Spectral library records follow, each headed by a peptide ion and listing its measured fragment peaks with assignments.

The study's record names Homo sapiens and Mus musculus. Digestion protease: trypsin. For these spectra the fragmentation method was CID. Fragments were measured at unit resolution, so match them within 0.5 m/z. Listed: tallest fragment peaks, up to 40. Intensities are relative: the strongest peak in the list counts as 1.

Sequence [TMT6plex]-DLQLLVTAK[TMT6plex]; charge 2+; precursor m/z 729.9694
280.2/0.248
376.1/0.527 y1
548.3/0.433 y3
551.1/0.258
586.4/0.417 b3
590.6/0.336
613.6/0.253
641.4/0.662
647.2/0.813 y4
657.5/0.602
668.4/0.342
674.4/0.267
684.8/0.345
692.4/0.256
694.1/0.430
696.8/0.318
697.7/0.788
698.5/0.446
699.5/0.636 b4
705.6/0.343
707.1/0.236
708.5/0.532
709.9/0.282
712.1/0.833
713.6/0.655
714.4/0.272
718.0/0.591
720.6/0.297 parent-H2O(2+)
721.6/1.000
760.6/0.414 y5
762.1/0.454
765.7/0.327
766.3/0.237
778.6/0.243
811.3/0.243
812.3/0.510 b5
843.9/0.261
906.8/0.386
911.6/0.450 b6
1180.7/0.454
Probability correct: 98%

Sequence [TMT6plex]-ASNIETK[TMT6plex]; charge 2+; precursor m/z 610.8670
230.4/0.060
301.3/0.075 b1
355.1/0.086
356.1/0.122
376.2/0.266 y1
447.3/0.455
448.3/0.097
477.2/0.115 y2
502.3/0.086 b3
537.2/0.046
546.4/0.084
565.4/0.043
576.8/0.047
578.5/0.075
579.3/1.000
580.6/0.070
586.0/0.066
587.5/0.104
588.9/0.155
592.6/0.049
593.4/0.050
595.9/0.053
599.0/0.105
602.4/0.497
604.9/0.201
643.1/0.075
660.5/0.041
678.7/0.080
683.9/0.095
692.6/0.841
719.1/0.095
728.1/0.384
744.3/0.118 b5
920.5/0.097 y6
991.5/0.073
1062.5/0.053
1063.6/0.152
1064.5/0.084
1065.5/0.075
1066.6/0.119
Probability correct: 90%

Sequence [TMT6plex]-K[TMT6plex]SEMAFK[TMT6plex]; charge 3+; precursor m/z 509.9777
230.2/0.080
280.3/0.035
294.2/0.036 b1(2+)
323.8/0.029
337.7/0.027 b2(2+)
376.3/0.077 y1
388.3/0.120
402.3/0.323 b3(2+)
453.7/0.073
462.4/0.036 y6-H2O(2+)
467.8/0.152 b4(2+)
488.4/0.043
489.4/0.071
491.8/0.025
494.5/0.015
498.0/0.020
499.9/0.025
501.0/0.046
503.2/0.095 b5(2+)
504.0/0.098
523.3/0.083 y2
524.4/0.021 y2 isotope
562.7/0.017
563.3/0.015
576.9/0.067 b6(2+)
586.0/0.081
594.3/0.100 y3
595.4/0.017 y3 isotope
650.0/0.126
677.2/0.090
678.5/0.047
685.9/1.000
687.3/0.774
725.4/0.109 y4
726.5/0.021 y4 isotope
803.6/0.015
854.4/0.014 y5
941.5/0.026 y6
1005.6/0.013 b5
1213.5/0.015
Probability correct: 99%

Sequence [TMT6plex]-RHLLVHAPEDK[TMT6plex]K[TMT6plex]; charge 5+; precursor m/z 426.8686
319.9/0.068
329.2/0.282 b6(3+)
343.8/0.035
351.0/0.017
352.9/0.140 b7(3+)
358.9/1.000
360.1/0.019
367.3/0.122 y2(2+)
375.2/0.044
376.4/0.053 y1
382.6/0.151 y6(3+)
385.7/0.026
394.8/0.016
396.8/0.019
399.6/0.052
409.2/0.035
410.9/0.069
412.4/0.018
415.5/0.019
417.8/0.046
420.4/0.025
466.8/0.020
471.0/0.017
479.4/0.081
480.6/0.021
482.2/0.036
485.1/0.028
489.5/0.154 y4(2+)
493.5/0.684 b6(2+)
506.6/0.018
514.9/0.046
519.9/0.017
528.9/0.556 b7(2+)
536.9/0.016
537.9/0.736 y5(2+)
561.2/0.025
562.2/0.028
573.5/0.023 y6(2+)
629.3/0.056
776.2/0.016
Probability correct: 98%

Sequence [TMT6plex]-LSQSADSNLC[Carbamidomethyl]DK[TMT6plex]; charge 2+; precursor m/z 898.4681
343.3/0.148 b1
376.1/0.567 y1
377.0/0.091 y1 isotope
491.3/0.133 y2
558.2/0.097 b3
645.3/0.116 b4
651.5/0.154 y3
764.4/0.104 y4
822.0/0.096
831.5/0.989 b6
832.6/0.172 b6 isotope
862.2/0.081
866.6/0.107
875.7/0.097
878.7/0.207 y5
880.8/0.389
882.3/0.201
889.5/0.493 parent-H2O(2+)
890.5/0.264
965.4/1.000 y6
966.4/0.273 y6 isotope
967.2/0.151
1032.4/0.080 b8
1033.5/0.097
1080.5/0.214 y7
1145.5/0.084 b9
1152.6/0.075
1238.4/0.161 y9
1239.5/0.109 y9 isotope
1420.3/0.616 b11
1421.3/0.296 b11 isotope
1438.4/0.084
1453.4/0.286
1566.2/0.090
1567.2/0.085
1637.4/0.083
1638.5/0.135
1639.5/0.096
1640.4/0.093
1641.4/0.081
Probability correct: 99%